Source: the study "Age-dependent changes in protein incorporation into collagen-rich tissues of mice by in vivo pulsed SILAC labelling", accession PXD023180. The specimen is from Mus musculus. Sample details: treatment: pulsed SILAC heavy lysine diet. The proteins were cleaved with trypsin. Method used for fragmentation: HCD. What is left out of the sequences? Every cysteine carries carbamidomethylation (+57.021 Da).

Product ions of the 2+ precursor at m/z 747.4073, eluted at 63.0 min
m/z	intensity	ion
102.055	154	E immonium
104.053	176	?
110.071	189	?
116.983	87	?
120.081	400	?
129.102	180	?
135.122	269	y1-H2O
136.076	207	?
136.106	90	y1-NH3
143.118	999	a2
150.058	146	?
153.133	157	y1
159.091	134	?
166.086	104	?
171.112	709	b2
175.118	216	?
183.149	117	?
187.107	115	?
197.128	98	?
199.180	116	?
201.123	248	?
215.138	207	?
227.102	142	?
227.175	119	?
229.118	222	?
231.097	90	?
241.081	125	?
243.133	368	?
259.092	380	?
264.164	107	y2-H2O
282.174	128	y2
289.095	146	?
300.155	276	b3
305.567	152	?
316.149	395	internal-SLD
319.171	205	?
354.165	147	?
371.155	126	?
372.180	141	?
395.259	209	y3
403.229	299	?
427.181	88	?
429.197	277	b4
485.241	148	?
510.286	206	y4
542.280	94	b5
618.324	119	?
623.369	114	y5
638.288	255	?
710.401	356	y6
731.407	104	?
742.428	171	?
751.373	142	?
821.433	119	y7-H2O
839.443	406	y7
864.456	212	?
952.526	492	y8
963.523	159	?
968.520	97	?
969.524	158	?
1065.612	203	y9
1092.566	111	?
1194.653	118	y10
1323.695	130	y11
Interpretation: AVEELLESLDLEK[+6.0201]
ID confidence: high
PTMs: a heavy SILAC label on K13; Elemental formula: C59[13C]6H110N14O25; Error: +2.2 ppm; Intensity explained: 46%; Backbone bonds with an ion: 11 of 12; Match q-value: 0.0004; Source protein: Unconventional myosin-XVIIIa (Myo18a, Q9JMH9); Residues: 1144-1156; Protein's organism: Mus musculus; Order not shown by the fragments: A1-V2